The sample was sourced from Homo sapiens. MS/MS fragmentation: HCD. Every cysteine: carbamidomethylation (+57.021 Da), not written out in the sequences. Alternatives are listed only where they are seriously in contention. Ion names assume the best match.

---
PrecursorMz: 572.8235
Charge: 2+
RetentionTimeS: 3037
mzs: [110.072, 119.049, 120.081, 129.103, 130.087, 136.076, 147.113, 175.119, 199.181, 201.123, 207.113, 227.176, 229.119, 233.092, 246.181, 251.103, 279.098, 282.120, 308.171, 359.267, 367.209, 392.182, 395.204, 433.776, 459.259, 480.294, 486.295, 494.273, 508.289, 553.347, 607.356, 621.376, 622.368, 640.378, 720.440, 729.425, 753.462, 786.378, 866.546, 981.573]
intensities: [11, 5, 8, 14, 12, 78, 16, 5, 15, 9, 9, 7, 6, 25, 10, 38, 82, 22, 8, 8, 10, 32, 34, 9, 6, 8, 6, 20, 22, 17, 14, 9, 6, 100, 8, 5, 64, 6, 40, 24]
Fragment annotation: 147.113 is y(1)+ +K, 246.181 is y(2)+ +V, 359.267 is y(3)+ +I, 553.347 is y(5)+ +GH, 640.378 is y(6)+ +S, 753.462 is y(7)+ +L, 866.546 is y(8)+ +L, 433.776 is y(8)++, 981.573 is y(9)+ +D, 279.098 is b(2)+ +YD, 392.182 is b(3)+ +L, 786.378 is b(7)+, 129.103 is y(1)-H2O+, 130.087 is y(1)-NH3+, 622.368 is y(6)-H2O+, 251.103 is a(2)+, 199.181 is internal LL-CO, 201.123 is internal LS, 227.176 is internal LL, 229.119 is internal DL, 282.120 is internal SGH, 308.171 is internal GHI, 395.204 is internal LSGH, 110.072 is immonium H, 136.076 is immonium Y
Peptide: YDLLSGHIVK, 99%
Mods: none | Chemical formula: C53H85N13O15 | Monoisotopic mass: 1143.6288 Da | Precursor mass error: +3.2 ppm | Explained intensity: 81% | Observed mass: 1143.632 Da | Order not shown by the fragments: G6-H7